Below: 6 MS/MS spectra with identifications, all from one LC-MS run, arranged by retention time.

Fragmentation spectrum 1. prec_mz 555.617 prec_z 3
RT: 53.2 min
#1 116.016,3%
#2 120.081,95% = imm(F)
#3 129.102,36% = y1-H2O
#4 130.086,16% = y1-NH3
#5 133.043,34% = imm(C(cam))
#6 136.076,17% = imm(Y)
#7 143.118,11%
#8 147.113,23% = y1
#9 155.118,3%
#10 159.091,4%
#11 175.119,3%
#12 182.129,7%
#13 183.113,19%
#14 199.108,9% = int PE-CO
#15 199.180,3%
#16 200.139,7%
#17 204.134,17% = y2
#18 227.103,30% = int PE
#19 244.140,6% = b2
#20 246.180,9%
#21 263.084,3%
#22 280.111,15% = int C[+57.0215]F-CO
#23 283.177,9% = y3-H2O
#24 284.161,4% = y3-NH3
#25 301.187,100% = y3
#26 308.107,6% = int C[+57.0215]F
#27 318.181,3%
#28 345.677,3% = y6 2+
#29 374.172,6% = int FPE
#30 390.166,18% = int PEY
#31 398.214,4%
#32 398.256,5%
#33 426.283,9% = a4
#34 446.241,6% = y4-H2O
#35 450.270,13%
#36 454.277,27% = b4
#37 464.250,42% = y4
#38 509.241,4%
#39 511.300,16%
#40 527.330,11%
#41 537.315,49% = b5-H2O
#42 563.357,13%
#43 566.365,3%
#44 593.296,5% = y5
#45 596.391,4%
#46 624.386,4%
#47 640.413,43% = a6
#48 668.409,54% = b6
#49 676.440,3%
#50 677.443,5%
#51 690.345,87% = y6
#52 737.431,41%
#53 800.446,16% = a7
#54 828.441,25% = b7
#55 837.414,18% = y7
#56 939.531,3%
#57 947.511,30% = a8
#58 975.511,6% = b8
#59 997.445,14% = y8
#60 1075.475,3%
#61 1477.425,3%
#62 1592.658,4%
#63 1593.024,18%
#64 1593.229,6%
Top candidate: RSPLTIC[+57.0215]FPEYPGK
Confidence in the match: good
Calculated mass: 1663.8392 Da
Order not fixed by the main ion series: R1-S2, P3-L4, T5-I6

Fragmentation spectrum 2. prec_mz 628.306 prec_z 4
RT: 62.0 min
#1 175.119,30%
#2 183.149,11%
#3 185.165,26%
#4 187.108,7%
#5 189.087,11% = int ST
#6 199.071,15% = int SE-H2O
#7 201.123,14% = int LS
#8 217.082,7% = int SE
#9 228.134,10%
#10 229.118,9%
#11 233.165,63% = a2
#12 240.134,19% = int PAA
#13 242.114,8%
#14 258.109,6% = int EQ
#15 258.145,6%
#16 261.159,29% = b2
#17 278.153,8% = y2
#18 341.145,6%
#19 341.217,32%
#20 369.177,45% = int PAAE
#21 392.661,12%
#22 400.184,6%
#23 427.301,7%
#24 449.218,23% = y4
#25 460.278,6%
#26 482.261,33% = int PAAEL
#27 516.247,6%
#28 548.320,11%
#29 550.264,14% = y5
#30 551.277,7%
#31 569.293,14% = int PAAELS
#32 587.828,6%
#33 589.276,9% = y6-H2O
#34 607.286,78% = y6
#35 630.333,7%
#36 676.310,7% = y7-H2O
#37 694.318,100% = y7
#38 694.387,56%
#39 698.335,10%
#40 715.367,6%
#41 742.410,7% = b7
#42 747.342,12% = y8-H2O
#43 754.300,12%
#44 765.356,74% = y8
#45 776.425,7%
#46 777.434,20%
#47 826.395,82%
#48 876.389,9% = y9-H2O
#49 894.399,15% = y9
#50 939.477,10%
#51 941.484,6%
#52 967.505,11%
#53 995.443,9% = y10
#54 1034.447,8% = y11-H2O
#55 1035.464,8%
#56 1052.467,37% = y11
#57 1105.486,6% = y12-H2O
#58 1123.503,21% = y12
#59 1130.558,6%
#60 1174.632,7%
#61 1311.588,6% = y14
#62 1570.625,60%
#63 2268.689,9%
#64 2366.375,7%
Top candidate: IFPAAELSEQISTAGTEASGTGNMK
Confidence in the match: firm
Calculated mass: 2509.2006 Da
Order not fixed by the main ion series: I1-F2, P3-L7, S8-I11, S12-T13, G22-N23, M24-K25

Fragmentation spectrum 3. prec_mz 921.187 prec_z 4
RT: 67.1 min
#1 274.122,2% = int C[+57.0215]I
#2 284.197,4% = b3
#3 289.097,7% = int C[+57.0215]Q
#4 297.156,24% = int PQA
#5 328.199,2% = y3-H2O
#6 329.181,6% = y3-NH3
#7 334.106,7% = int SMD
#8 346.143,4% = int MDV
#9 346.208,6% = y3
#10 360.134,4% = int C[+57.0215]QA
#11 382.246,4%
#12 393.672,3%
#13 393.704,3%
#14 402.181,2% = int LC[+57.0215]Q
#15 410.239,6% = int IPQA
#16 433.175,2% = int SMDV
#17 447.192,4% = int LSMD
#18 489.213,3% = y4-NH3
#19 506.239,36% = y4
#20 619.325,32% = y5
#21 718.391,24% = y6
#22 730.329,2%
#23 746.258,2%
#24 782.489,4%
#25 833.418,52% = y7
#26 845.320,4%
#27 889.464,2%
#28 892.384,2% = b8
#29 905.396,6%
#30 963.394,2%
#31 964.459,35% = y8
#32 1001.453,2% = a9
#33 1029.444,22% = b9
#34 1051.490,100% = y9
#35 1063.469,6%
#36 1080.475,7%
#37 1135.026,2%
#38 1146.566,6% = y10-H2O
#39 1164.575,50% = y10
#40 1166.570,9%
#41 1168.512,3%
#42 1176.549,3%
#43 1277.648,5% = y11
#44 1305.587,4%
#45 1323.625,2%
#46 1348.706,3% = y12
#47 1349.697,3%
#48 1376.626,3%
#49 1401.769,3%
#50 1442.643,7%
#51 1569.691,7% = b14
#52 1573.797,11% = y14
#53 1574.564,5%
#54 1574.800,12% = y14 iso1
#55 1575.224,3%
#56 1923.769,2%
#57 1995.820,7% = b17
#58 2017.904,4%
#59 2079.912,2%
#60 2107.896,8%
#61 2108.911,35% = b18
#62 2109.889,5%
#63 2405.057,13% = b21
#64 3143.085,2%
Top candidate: AIVDC[+57.0215]GFEHPSEVQHEC[+57.0215]IPQAILSMDVLC[+57.0215]QAK
Confidence in the match: firm
Calculated mass: 3680.7095 Da
Order not fixed by the main ion series: A1-V3, D4-E8, P10-Q14, H15-C17, P19-Q20, Q30-K32

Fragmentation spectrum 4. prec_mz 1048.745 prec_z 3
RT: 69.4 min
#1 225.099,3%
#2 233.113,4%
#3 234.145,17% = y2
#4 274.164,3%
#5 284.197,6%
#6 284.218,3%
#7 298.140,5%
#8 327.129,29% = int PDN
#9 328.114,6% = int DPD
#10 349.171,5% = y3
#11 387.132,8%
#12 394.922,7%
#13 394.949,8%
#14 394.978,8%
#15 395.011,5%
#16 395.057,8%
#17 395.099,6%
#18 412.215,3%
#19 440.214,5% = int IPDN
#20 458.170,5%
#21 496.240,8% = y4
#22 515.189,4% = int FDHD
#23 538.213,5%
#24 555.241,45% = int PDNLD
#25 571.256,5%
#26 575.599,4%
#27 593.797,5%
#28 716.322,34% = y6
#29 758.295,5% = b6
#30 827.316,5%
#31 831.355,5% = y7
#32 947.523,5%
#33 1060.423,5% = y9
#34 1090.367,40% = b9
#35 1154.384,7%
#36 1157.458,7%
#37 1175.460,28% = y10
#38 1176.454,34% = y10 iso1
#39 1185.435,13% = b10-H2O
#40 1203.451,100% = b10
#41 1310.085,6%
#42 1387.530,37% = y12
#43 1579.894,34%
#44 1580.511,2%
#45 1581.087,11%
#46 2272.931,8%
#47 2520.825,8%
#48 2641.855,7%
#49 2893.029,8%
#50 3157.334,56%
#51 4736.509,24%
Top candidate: GWFDHDC[+57.0215]DGIPDNLDPDDDNDGYFDSK
Confidence in the match: good
Calculated mass: 3143.1999 Da
Order not fixed by the main ion series: G1-D6, C7-G9, P11-D15, P16-D17, D19-N20, G22-Y23, S26-K27

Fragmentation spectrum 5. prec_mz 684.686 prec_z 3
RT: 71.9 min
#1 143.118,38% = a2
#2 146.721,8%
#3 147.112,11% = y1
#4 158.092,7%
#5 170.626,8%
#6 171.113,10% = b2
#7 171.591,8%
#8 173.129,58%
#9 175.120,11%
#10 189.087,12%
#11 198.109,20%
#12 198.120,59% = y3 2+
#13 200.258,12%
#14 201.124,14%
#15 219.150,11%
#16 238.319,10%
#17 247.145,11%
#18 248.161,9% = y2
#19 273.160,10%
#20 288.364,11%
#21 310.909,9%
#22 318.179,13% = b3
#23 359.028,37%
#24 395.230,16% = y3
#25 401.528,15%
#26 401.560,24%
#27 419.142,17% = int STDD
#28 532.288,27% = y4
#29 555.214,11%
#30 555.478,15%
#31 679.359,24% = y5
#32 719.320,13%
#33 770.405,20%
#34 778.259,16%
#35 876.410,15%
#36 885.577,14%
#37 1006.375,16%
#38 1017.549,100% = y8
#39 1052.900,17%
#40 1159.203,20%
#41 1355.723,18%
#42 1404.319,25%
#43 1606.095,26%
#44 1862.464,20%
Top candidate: GLFVSLSTDDPLQFHFTK
Confidence in the match: good
Calculated mass: 2051.0364 Da
Order not fixed by the main ion series: G1-L2, V4-D10, P11-Q13

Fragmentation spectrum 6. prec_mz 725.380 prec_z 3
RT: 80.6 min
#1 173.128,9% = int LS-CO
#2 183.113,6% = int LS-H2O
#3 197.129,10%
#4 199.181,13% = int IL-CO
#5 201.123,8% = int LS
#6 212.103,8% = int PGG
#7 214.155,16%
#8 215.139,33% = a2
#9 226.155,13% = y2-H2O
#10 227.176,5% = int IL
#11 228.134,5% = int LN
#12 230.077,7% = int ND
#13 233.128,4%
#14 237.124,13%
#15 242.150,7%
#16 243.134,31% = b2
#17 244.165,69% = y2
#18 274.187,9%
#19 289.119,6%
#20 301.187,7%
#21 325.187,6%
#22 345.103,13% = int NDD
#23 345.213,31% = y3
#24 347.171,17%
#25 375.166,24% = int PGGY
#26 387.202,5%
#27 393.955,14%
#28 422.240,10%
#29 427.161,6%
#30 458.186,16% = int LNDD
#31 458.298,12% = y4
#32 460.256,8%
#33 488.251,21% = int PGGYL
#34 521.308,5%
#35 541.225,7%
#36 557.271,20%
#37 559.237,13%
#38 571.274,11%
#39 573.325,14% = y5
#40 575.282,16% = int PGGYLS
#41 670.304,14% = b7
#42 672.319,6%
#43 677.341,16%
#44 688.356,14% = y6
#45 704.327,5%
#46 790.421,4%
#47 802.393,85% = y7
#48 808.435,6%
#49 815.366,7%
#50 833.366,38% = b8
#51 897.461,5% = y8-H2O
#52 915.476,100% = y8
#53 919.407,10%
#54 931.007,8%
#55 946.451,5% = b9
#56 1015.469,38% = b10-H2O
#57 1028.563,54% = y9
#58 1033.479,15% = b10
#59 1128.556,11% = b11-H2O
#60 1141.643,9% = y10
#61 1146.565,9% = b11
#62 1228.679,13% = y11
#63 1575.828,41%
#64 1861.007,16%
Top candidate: LEESPGGYLSILLNDDLTPK
Confidence in the match: firm
Calculated mass: 2173.1154 Da
Order not fixed by the main ion series: L1-E2, E3-G7, P19-K20

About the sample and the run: Sample source (organism): Schistosoma mansoni. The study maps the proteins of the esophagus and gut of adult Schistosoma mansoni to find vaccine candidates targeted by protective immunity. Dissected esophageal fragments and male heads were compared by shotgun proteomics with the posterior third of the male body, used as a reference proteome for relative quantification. Sample details: material: esophageal fragment; time: adult, 45 days after mouse infection. Enzyme used for proteolysis: trypsin.